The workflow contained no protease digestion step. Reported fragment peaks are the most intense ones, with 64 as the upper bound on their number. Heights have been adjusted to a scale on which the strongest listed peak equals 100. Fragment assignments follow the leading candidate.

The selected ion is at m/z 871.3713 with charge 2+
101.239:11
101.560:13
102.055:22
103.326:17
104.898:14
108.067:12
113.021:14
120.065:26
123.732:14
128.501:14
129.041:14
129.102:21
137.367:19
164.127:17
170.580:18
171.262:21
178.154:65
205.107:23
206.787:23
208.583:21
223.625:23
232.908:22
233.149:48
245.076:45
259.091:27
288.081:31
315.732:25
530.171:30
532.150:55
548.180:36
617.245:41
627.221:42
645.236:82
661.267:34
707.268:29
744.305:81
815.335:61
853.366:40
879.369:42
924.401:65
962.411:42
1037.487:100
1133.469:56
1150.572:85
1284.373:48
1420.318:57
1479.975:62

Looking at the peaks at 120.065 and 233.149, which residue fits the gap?
A residue mass of 113.084, that of leucine or isoleucine (L/I), matches the observed gap of 113.084.

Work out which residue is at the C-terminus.
T, that is, threonine.

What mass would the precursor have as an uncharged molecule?
Evaluating 2 × (m/z − 1.00728) gives 1740.728 Da.

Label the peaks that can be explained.
y1 +T (120.065), y2 +L (233.149), b2 +DE (245.076), b5 +DGD (532.150), b6 +L (645.236), b7 +V (744.305), b8 +A (815.335), b9 +F (962.411), y1-H2O (102.055), b6-H2O (627.221), internal-DGD (288.081)

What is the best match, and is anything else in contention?
1) DEDGDLVAFSSDEELT, 99%

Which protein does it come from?
Sequestosome 1 (SQSTM1, A0A3Q1LVE4), residues 69 to 84.

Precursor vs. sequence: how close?
Calculation gives m/z 871.3680, hence an error of +3.8 ppm.

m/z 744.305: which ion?
Identity of m/z 744.305: b7 - the first 7 residues (DEDGDLV), charge 1+.

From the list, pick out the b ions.
b2, b5, b6, b7, b8 and b9.